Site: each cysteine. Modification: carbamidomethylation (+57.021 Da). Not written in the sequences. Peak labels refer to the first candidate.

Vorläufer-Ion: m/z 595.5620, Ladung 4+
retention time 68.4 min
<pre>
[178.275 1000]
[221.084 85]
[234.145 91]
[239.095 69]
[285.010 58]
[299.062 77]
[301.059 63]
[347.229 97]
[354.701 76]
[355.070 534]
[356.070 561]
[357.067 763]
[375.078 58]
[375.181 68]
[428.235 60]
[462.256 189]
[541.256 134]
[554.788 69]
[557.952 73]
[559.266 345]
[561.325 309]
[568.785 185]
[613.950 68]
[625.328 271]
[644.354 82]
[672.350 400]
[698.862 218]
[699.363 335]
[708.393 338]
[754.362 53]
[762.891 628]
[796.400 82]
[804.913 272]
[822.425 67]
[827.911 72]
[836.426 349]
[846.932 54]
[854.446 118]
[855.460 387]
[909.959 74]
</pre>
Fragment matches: 234.145 is y2+ +SK; 347.229 is y3+ +L; 462.256 is y4+ +D; 561.325 is y5+ +V; 708.393 is y6+ +F; 354.701 is y6++; 855.460 is y7+ +F; 428.235 is y7++; 804.913 is y13++; 854.446 is y14++ +V; 375.181 is b3+ +RMS; 559.266 is b5+ +PS; 672.350 is b6+ +L; 568.785 is b10++; 625.328 is b11++ +L; 698.862 is b12++ +F; 762.891 is b13++ +Q; 836.426 is b14++ +F; 557.952 is b14+++; 909.959 is b15++ +F; 796.400 is y13-NH3++; 541.256 is b5-H2O+; 827.911 is b14-NH3++; 644.354 is a6+; 699.363 is b12++ iso1
Assignment: RMSPSLVNNHLFQFFVDLSK 99%
Mods: none | Theoretical neutral mass: 2378.2205 Da | Error: -0.7 ppm | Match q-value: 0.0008 | Organism: Saccharomyces cerevisiae | Neutral mass: 2378.219 Da

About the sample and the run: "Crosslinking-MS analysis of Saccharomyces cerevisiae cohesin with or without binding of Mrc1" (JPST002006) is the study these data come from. This one is from Saccharomyces cerevisiae. Recorded for this sample: material: purified proteins (cohesin, Tof1-Csm3, Chl1); treatment: with Mrc1; extract: size exclusion chromatography crosslink enrichment; fraction: SEC fraction 7. Enzyme: trypsin. Instrument: Orbitrap Fusion Lumos.